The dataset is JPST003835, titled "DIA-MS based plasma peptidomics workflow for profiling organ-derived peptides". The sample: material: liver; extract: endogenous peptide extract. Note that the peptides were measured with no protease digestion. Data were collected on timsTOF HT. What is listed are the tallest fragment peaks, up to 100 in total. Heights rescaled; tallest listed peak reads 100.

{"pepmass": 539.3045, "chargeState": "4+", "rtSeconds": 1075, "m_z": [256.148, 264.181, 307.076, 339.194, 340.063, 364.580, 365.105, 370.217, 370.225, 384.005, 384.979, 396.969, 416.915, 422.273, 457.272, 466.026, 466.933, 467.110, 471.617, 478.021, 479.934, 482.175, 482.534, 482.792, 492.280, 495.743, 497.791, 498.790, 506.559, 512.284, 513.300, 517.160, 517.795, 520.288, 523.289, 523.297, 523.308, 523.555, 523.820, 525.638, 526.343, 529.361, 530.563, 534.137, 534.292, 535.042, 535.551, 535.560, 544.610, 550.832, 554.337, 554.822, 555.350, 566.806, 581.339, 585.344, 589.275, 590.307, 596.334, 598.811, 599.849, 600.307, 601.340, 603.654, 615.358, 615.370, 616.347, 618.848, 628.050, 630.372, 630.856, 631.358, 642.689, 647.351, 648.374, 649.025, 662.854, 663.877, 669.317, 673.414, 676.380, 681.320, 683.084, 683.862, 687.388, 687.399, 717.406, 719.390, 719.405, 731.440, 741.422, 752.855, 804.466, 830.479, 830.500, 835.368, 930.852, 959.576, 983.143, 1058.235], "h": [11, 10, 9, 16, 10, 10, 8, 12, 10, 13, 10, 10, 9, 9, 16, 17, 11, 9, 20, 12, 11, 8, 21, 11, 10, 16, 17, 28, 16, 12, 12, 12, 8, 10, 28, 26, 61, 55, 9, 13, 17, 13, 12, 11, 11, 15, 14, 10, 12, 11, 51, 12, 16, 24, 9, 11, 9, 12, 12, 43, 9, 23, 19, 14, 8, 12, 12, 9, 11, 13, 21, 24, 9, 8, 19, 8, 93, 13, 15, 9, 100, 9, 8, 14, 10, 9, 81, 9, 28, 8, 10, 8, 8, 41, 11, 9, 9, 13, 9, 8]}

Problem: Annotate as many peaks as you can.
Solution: 676.38 -> y5 | 804.47 -> y6 +K | 598.81 -> y10 2+ | 662.85 -> y11 2+ +K | 719.41 -> y12 2+ +I | 479.93 -> y12 3+ | 534.29 -> y13 3+ +Y | 370.22 -> b3 +NVR | 554.34 -> b5 +AL | 717.41 -> b6 +Y | 830.48 -> b7 +I | 523.31 -> b9 2+ +KS | 647.35 -> b11 2+ +TM(+15.99) | 566.81 -> y10-CH4SO 2+ | 590.31 -> y10-NH3 2+ | 630.86 -> y11-CH4SO 2+ | 687.40 -> y12-CH4SO 2+ | 526.34 -> a5 | 535.04 -> prec-NH3 4+ | 492.28 -> internal-YIKS | 631.36 -> y11-CH4SO 2+ iso1

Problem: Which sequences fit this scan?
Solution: NVRALYIKSTM(+15.99)GKPQRLY [secure]

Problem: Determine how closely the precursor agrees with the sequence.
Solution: Theoretical m/z 539.3018; mass error +5.1 ppm.

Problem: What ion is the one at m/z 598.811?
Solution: The peak at m/z 598.811 is the ion y10 2+, which here means the last 10 residues (STMGKPQRLY), charge 2+.

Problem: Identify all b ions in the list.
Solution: b3, b5, b6, b7, b9 and b11.